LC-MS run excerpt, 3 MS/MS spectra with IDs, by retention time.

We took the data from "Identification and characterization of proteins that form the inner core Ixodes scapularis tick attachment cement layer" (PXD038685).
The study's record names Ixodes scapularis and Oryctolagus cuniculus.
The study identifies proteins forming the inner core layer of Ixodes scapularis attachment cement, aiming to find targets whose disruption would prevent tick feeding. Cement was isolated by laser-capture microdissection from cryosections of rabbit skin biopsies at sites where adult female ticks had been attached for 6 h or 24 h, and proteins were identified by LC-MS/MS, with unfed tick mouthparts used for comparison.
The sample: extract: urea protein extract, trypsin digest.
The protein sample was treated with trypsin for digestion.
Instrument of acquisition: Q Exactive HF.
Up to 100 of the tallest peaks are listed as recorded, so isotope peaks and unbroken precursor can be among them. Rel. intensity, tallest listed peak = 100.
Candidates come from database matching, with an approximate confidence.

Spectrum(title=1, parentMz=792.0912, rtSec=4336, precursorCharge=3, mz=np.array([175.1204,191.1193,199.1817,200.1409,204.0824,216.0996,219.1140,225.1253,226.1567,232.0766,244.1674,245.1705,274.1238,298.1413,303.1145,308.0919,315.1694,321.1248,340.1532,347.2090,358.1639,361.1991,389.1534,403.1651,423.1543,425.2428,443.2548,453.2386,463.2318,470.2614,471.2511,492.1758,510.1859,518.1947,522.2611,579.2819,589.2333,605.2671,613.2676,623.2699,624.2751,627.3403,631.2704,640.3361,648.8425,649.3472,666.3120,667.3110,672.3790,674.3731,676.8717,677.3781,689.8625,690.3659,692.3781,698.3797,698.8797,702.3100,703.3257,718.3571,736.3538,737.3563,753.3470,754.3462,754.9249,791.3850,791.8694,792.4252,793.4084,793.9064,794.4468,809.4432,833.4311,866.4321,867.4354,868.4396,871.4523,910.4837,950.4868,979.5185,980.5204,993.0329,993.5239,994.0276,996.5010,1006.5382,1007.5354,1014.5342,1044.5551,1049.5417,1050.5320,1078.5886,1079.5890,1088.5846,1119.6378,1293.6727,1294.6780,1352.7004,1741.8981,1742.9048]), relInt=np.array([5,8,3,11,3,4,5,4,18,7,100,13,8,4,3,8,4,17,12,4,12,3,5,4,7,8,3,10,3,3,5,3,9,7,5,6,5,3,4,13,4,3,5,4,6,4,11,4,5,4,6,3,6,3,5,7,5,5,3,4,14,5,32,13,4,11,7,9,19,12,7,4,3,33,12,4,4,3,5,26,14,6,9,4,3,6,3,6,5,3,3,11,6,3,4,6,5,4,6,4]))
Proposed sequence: FAKPLDHTK[Carbamyl]SQVILSSGYDPK, 90%
PTMs: carbamylation on K9
Mass error: +8.0 ppm
Neutral mass: 2373.252 Da
Fragment ions:
ion	m/z
a2	191.1193
int(AK)	200.1409
int(SQ)	216.0996
b2	219.1140
y2-H2O	226.1567
y2	244.1674
y2 isotope	245.1705
int(SQV)	315.1694
b3	347.2090
int(SGYD)	423.1543
int(PLDH)	463.2318
y4	522.2611
y5	579.2819
b11-NH3++	640.3361
b11++	648.8425
b11++ isotope	649.3472
y6	666.3120
y6 isotope	667.3110
b6	672.3790
b12-NH3++	689.8625
b12-NH3++ isotope	690.3659
b12++	698.3797
b12++ isotope	698.8797
y7	753.3470
y7 isotope	754.3462
b13++	754.9249
b7	809.4432
y8	866.4321
y8 isotope	867.4354
y8 2nd isotope	868.4396
b8	910.4837
y9	979.5185
y9 isotope	980.5204
y18++	1014.5342
y10	1078.5886
y10 isotope	1079.5890
y12	1293.6727
y12 isotope	1294.6780

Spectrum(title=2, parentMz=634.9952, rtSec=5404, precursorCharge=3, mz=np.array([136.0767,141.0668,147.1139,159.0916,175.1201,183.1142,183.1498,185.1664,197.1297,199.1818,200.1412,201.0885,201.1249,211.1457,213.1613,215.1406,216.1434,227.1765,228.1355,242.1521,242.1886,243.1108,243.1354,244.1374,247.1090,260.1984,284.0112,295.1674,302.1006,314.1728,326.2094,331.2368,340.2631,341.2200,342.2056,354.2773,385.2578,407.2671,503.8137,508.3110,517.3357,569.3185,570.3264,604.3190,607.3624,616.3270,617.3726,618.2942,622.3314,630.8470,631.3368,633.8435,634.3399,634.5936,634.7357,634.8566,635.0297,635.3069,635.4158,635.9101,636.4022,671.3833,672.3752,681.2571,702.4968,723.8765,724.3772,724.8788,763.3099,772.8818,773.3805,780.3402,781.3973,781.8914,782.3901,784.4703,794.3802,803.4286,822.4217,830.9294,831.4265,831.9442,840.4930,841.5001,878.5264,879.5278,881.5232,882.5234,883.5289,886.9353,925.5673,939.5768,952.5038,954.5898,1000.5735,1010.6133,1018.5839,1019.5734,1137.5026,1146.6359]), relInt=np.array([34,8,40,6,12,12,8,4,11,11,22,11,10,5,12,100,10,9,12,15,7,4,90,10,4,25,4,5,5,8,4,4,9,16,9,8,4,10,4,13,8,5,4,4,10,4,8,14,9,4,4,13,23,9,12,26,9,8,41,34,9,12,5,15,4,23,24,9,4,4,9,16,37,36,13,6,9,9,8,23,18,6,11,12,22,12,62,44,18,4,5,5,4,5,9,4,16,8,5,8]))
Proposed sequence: IEVN[Deamidated]GENQHPLYTFLK, 90% or IEVNGEN[Deamidated]QHPLYTFLK, 5%
PTMs: deamidation on N4
Mass error: +6.0 ppm
Neutral mass: 1901.964 Da
Fragment ions (top candidate):
ion	m/z
immonium Y	136.0767
y1	147.1139
int(PL-CO)	183.1498
int(PL)	211.1457
a2	215.1406
a2 isotope	216.1434
y2-H2O	242.1886
int(NQ)	243.1108
b2	243.1354
b2 isotope	244.1374
y2	260.1984
int(N[Deamidated]GE)	302.1006
b3	342.2056
y3	407.2671
y4	508.3110
y10-NH3++	622.3314
y10++	630.8470
y5	671.3833
y12++	723.8765
y12++ isotope	724.3772
y12++ 2nd isotope	724.8788
y13-NH3++	772.8818
y13++	781.3973
y6	784.4703
y14-NH3++	822.4217
y14++	830.9294
y14++ isotope	831.4265
y7	881.5232
y7 isotope	882.5234
y7 2nd isotope	883.5289
y15-NH3++	886.9353
y8-H2O	1000.5735
y8	1018.5839
y9	1146.6359

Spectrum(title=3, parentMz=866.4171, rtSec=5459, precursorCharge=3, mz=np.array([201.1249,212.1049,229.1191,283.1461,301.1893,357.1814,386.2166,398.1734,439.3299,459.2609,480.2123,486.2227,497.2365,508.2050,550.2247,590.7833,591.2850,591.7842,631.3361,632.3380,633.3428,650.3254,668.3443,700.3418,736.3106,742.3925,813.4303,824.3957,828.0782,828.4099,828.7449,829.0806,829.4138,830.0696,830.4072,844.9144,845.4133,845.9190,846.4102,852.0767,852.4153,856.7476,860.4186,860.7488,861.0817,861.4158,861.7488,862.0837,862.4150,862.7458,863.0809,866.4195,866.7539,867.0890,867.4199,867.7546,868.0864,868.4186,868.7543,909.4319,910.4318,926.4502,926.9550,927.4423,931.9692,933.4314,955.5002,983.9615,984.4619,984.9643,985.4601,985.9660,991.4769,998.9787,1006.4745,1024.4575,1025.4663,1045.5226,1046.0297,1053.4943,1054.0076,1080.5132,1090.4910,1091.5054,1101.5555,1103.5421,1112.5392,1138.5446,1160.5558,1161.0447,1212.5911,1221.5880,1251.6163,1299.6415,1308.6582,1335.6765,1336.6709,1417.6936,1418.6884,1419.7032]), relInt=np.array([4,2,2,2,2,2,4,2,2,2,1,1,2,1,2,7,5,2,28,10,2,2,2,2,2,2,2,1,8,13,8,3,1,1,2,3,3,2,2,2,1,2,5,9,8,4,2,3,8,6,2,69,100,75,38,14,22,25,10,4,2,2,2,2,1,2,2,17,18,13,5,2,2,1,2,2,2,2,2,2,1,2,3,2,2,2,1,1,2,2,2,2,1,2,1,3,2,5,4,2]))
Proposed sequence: DLQEVEAALPITDRDYDHVYGR plus a sodium ion in place of a proton (+21.982 Da), site not determined, 90%
Neutral mass: 2596.229 Da
Fragment ions:
ion	m/z
a2	201.1249
b2	229.1191
b3	357.1814
a4	480.2123
b4	508.2050
y9++	590.7833
y9++ isotope	591.2850
y9++ 2nd isotope	591.7842
y5	631.3361
y5 isotope	632.3380
y5 2nd isotope	633.3428
y21+++	828.0782
y21+++ isotope	828.4099
y21+++ 2nd isotope	828.7449
y21+++ 3rd isotope	829.0806
b15++	844.9144
b15++ isotope	845.4133
b15++ 2nd isotope	845.9190
precursor-NH3+++	860.7488
precursor-NH3+++ isotope	861.0817
precursor-NH3+++ 2nd isotope	861.4158
precursor-NH3+++ 3rd isotope	861.7488
precursor+++	866.4195
precursor+++ isotope	866.7539
precursor+++ 2nd isotope	867.0890
precursor+++ 3rd isotope	867.4199
y7	909.4319
y7 isotope	910.4318
b16++	926.4502
b16++ isotope	926.9550
b17++	983.9615
b17++ isotope	984.4619
b17++ 2nd isotope	984.9643
b17++ 3rd isotope	985.4601
b9	991.4769
y8	1024.4575
y8 isotope	1025.4663
y18++	1045.5226
y18++ isotope	1046.0297
b13	1417.6936
b13 isotope	1418.6884
b13 2nd isotope	1419.7032